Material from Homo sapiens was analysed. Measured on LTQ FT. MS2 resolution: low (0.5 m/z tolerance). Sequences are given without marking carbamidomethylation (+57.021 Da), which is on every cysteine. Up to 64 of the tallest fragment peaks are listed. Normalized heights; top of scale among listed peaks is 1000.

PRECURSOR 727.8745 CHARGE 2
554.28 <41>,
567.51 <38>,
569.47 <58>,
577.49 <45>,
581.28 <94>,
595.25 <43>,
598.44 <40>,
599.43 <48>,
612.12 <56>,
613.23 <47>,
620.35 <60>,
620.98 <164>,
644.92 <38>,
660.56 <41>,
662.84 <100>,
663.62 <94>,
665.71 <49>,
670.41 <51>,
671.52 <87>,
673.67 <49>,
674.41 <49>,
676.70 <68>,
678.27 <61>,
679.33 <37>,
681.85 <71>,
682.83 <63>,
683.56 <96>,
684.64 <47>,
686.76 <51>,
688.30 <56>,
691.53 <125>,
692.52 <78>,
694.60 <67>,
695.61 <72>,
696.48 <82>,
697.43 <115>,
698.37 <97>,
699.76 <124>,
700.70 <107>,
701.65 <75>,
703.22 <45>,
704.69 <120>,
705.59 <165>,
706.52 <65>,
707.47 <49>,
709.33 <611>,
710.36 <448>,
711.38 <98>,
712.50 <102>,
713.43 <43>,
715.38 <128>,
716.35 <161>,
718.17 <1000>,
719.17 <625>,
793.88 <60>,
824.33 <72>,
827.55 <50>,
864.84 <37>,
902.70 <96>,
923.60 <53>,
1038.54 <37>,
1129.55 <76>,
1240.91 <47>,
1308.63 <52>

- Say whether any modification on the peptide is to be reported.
  Yes, namely oxidation on K12.

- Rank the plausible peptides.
  LTSDDVKEQIYK(ox)
Confidence: 0.99

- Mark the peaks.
  y4: 567.51
y5: 696.48
y6: 824.33
y7: 923.60
y8: 1038.54
y10 2+: 620.98
y11 2+: 671.52
b10: 1129.55
y5-H2O: 678.27